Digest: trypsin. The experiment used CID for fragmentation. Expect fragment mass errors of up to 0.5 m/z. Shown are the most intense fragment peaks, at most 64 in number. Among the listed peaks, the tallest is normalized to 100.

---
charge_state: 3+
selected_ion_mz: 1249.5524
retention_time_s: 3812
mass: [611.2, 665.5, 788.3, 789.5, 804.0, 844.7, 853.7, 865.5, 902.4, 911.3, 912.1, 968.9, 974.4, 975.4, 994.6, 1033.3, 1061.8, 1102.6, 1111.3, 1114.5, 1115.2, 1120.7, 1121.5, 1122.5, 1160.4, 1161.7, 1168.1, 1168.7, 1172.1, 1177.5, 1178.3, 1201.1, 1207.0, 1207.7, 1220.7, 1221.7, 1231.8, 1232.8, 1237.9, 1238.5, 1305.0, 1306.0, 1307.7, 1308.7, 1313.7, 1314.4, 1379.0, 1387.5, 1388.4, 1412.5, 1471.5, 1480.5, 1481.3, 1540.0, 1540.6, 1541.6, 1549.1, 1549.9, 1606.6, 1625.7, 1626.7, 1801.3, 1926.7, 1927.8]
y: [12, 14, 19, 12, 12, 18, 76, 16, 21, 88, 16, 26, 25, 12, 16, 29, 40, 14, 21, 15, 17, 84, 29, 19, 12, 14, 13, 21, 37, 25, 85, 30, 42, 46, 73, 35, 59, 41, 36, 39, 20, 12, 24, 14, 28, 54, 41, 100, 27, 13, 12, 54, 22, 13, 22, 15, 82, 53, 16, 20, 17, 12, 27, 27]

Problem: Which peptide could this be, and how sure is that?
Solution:
1. SEGDFDHWFGAYNVGEDDVNNASPEEAEAYRKK (confidence 90%)

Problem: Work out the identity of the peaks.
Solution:
665.5,y5
865.5,y7
994.6,y8
611.2,y10(2+)
1307.7,y11
1379.0,y12
804.0,y14(2+)
853.7,y15(2+)
911.3,y16(2+)
968.9,y17(2+)
1033.3,y18(2+)
1061.8,y19(2+)
1111.3,y20(2+)
1168.1,y21(2+)
1313.7,y24(2+)
1387.5,y25(2+)
1480.5,y26(2+)
1549.1,y27(2+)
788.3,b7
974.4,b8
1412.5,b12
1625.7,b14
1926.7,b17
1801.3,b32(2+)
1201.1,b32(3+)
1471.5,y26-H2O(2+)
1540.0,y27-H2O(2+)
1160.4,b10-H2O
1220.7,y10 or b22(2+)
1606.6,y28(2+) or y14
789.5,b7 M+1
975.4,b8 M+1
1308.7,y11 M+1
1626.7,b14 M+1
1927.8,b17 M+1